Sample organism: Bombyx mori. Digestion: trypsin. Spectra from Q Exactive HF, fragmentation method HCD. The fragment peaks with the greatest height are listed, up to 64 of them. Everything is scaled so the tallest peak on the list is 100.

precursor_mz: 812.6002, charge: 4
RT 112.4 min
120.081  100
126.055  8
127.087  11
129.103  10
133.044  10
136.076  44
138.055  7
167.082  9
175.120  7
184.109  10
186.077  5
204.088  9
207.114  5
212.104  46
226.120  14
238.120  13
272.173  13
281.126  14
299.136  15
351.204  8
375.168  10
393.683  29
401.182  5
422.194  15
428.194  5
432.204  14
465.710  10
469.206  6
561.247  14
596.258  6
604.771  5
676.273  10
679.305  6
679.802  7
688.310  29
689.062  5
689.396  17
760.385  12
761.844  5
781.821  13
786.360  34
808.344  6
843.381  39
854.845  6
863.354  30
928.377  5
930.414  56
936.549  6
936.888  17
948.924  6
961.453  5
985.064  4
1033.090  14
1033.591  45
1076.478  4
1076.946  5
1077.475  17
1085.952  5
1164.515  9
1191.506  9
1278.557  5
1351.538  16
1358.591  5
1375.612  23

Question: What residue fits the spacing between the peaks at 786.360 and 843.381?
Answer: The gap is 57.021, which matches glycine (G), residue mass 57.021.

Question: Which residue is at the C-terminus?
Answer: R = arginine.

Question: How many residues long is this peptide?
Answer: The peptide has 28 residues.

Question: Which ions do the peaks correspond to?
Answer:
175.120,y1 +R
272.173,y2 +P
432.204,y3 +C[Carbamidomethyl]
561.247,y4 +E
281.126,y4++
786.360,y6 +PQ
393.683,y6++
843.381,y7 +G
422.194,y7++
930.414,y8 +S
465.710,y8++
1077.475,y9 +F
1164.515,y10 +S
1278.557,y11 +N
1375.612,y12 +P
688.310,y12++
761.844,y13++ +F
948.924,y16++ +PNY
469.206,b5
961.453,b9
1076.478,b10 +D
1191.506,b11 +D
596.258,b11++
1351.538,b12 +C[Carbamidomethyl]
676.273,b12++
781.821,b14++ +PN
863.354,b15++ +Y
936.888,b16++ +F
1085.952,b19++ +PNS
1358.591,y12-NH3
679.305,y12-H2O++
679.802,y12-NH3++
854.845,b15-NH3++
928.377,b16-NH3++
1076.946,b19-H2O++
808.344,precursor-NH3++++
184.109,internal PN-CO
212.104,internal PN
226.120,internal PQ
299.136,internal PNS
375.168,internal PNY
120.081,F immonium
133.044,C(cam) immonium
136.076,Y immonium

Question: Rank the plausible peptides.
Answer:
1) DGPQAIHNQDDC[Carbamidomethyl]PNYFPNSFSGPQEC[Carbamidomethyl]PR	very high, 99%